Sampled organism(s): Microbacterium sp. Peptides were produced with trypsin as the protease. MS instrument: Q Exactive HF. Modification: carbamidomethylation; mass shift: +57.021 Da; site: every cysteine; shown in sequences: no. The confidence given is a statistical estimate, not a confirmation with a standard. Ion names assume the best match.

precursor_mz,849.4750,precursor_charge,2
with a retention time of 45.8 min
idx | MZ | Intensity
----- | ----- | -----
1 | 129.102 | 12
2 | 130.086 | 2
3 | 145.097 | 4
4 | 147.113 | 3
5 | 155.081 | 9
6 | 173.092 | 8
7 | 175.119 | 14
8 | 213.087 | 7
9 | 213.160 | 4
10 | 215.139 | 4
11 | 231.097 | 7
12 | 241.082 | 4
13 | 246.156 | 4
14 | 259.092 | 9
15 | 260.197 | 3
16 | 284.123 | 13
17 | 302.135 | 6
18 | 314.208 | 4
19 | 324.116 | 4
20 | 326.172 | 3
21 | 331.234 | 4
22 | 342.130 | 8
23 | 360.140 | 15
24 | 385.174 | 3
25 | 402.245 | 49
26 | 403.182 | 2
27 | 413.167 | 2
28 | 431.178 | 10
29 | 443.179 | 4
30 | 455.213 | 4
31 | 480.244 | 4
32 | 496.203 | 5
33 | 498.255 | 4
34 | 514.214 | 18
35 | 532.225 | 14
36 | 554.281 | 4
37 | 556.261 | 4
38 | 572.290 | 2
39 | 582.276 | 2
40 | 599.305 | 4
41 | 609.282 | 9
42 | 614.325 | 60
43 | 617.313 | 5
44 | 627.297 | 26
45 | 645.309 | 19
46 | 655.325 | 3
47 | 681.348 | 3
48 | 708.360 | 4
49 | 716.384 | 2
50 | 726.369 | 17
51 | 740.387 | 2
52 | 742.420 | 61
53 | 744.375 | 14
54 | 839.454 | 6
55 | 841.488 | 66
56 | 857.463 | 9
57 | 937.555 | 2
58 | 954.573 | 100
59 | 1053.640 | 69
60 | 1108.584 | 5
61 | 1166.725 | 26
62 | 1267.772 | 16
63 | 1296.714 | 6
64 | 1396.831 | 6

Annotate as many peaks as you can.
145.097 → a2
155.081 → b2-H2O
173.092 → b2
175.119 → y1
213.087 → int. PD
213.160 → int. LV
215.139 → int. TL
231.097 → int. TE
241.082 → int. EE-H2O
246.156 → y2
259.092 → int. EE
284.123 → b3-H2O
302.135 → b3
314.208 → int. TLV
342.130 → int. TEE-H2O
360.140 → int. TEE
402.245 → y4
403.182 → a4
413.167 → b4-H2O
431.178 → b4
514.214 → b5-H2O
532.225 → b5
614.325 → y6
617.313 → a6
627.297 → b6-H2O
645.309 → b6
716.384 → a7
726.369 → b7-H2O
742.420 → y7
744.375 → b7
839.454 → b8-H2O
841.488 → y8
857.463 → b8
937.555 → y9-NH3
954.573 → y9
1053.640 → y10
1166.725 → y11
1267.772 → y12
1296.714 → b12

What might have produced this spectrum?
ATEETLVLVKPDGVAR [0.99]

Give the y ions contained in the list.
y1, y2, y4, y6, y7, y8, y9, y10, y11 and y12.

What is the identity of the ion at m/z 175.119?
At m/z 175.119: y1, corresponding to the last residue (R), charge 1+.